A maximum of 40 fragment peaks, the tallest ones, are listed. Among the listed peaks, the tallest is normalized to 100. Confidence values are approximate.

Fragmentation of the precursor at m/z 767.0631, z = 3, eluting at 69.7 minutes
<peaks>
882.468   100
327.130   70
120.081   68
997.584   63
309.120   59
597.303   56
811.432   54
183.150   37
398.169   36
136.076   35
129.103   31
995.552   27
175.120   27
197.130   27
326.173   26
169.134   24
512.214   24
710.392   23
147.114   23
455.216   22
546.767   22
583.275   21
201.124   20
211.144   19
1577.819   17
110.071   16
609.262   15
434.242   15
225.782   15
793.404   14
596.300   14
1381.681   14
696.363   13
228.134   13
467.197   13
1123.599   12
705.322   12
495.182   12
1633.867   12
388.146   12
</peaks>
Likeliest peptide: [-17.0265]-QSQANPLPVEEQIATIYTGTR
Conf.: 0.90
Formula: C100H159N27O35
Theoretical neutral mass: 2298.1492 Da
Error: +7.9 ppm
Intensity explained: 69%
Bond coverage: 14 of 20
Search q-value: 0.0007
Neutral mass: 2298.167 Da
Order not shown by the fragments: Q1-Q3, P8-V9, T18-T20
Assignments:
Y immonium	136.076
PV-CO internal	169.134
y1	175.120
PL-CO internal	183.150
PV internal	197.130
PL internal	211.144
b3-H2O	309.120
PVE internal	326.173
b3	327.130
b4	398.169
y4	434.242
PVEE internal	455.216
b5-NH3	495.182
b5	512.214
PVEEQ internal	583.275
y5	597.303
b6	609.262
b7-NH3	705.322
y6	710.392
y7	811.432
y8	882.468
y9	995.552
y10	1123.599
y12	1381.681
y14	1577.819

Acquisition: The sample was taken from Triticum aestivum. Sample details: material: protoplasts; genotype: transient expression of TaSGT1-GFP; treatment: bait TaSGT1-GFP; time: 16 h after transfection; extract: immunoprecipitation eluate. Proteins were digested with trypsin. Fragmentation was carried out by HCD.